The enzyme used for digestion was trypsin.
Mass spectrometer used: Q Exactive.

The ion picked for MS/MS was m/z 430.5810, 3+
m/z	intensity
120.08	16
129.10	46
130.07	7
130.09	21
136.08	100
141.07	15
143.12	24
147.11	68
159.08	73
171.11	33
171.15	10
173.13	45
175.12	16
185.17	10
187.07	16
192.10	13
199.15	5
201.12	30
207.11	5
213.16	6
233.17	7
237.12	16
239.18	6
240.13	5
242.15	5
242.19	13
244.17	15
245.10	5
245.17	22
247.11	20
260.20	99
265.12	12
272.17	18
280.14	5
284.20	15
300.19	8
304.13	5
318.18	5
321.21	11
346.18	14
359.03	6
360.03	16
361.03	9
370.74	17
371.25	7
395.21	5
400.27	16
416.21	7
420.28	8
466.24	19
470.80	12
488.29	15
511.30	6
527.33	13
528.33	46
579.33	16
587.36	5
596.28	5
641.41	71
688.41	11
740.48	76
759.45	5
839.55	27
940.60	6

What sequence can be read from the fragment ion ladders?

Precursor m/z 430.5810, charge 3+, neutral mass 1288.721 Da.

The y series goes from the C-terminus, and its starting value is water plus a proton (19.018):
y1 175.12: +156.10 = R
y2 272.17: +97.05 = P
y3 400.27: +128.10 = K
y4 528.33: +128.06 = Q
y5 641.41: +113.08 = L/I
y6 740.48: +99.07 = V
y7 839.55: +99.07 = V
y8 940.60: +101.05 = T
From the final y ion to the whole peptide (MH+): 349.13 = a gap, perhaps W + Y

Together the steps give {349.13}TVVLQKPR, with each open stretch written as its mass. Leu and Ile weigh the same, so both are written L.

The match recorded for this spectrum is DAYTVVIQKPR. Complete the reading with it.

349.13: DAY, 349.127 by calculation
Its calculated mass is 1288.714 Da, and the precursor gives 1288.721.

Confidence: 99%
Ion assignments: y1 = 175.12 | y2 = 272.17 | y3 = 400.27 | y4 = 528.33 | y5 = 641.41 | y5++ = 321.21 | y6 = 740.48 | y6++ = 370.74 | y7 = 839.55 | y7++ = 420.28 | y8 = 940.60 | y8++ = 470.80 | b2 = 187.07 | y4-NH3 = 511.30 | a2 = 159.08 | int. VV-CO = 171.15 | int. TV-CO = 173.13 | int. VI-CO = 185.17 | int. VV = 199.15 | int. TV = 201.12 | int. VI = 213.16 | int. YT-CO = 237.12 | int. IQ = 242.15 | int. YT-H2O = 247.11 | int. YT = 265.12 | int. TVV = 300.19 | imm. Y = 136.08